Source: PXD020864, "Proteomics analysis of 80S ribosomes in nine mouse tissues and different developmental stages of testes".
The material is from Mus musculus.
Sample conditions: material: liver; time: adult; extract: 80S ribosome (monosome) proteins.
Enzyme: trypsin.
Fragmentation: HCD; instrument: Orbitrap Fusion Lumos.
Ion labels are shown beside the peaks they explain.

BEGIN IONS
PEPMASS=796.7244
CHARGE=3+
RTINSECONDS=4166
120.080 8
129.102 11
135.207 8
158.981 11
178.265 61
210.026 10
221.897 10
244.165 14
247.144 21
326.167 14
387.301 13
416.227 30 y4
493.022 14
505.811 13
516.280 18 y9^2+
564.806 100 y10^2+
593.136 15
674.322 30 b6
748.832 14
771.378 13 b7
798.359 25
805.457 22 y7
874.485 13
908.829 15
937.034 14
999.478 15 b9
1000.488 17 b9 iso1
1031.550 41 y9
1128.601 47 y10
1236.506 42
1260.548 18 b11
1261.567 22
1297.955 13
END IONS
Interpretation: KGLEMDPIDC(cam)TPPEYILPGSR
Est. probability: 90%
Mods: carbamidomethylation on C10 | Theoretical neutral mass: 2387.1501 Da | Explained intensity: 48% | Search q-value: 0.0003 | Protein: Clustered mitochondria protein homolog (Cluh, Q5SW19) | Precursor neutral mass: 2387.151 Da